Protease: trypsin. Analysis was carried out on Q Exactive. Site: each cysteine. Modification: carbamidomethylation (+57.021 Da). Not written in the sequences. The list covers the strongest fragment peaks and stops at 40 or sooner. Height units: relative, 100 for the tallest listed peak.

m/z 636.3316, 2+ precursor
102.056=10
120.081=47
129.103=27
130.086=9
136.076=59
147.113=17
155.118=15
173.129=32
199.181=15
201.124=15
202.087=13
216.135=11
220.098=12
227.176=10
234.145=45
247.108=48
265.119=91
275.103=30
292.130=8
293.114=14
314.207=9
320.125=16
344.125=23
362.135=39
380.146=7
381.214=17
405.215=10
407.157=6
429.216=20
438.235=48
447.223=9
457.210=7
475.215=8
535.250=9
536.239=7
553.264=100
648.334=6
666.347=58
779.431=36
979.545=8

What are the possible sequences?
EYSIILN[+0.9840]GFSK
ID confidence: 99%

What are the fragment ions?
[(102.056, "a1"), (120.081, "immonium F"), (129.103, "y1-H2O"), (130.086, "y1-NH3"), (136.076, "immonium Y"), (147.113, "y1"), (173.129, "SI-CO internal"), (199.181, "II-CO internal"), (201.124, "SI internal"), (216.135, "y2-H2O"), (227.176, "II internal"), (234.145, "y2"), (265.119, "a2"), (275.103, "b2-H2O"), (292.130, "GFS internal"), (293.114, "b2"), (314.207, "SII internal"), (320.125, "N[+0.9840]GF internal"), (362.135, "b3-H2O"), (380.146, "b3"), (381.214, "y3"), (407.157, "N[+0.9840]GFS internal"), (438.235, "y4"), (475.215, "b4-H2O"), (535.250, "y5-H2O"), (536.239, "y5-NH3"), (553.264, "y5"), (648.334, "y6-H2O"), (666.347, "y6"), (779.431, "y7"), (979.545, "y9")]

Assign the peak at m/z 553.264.
Assignment for m/z 553.264: y5, i.e. the last 5 residues (NGFSK), charge 1+.

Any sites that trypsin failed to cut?
There are none.

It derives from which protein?
Aminotransferase (FUT82_14700, A0AAE6IXA7, Treponema phagedenis), residues 225 to 235; it is shared, with other genes numbering 1.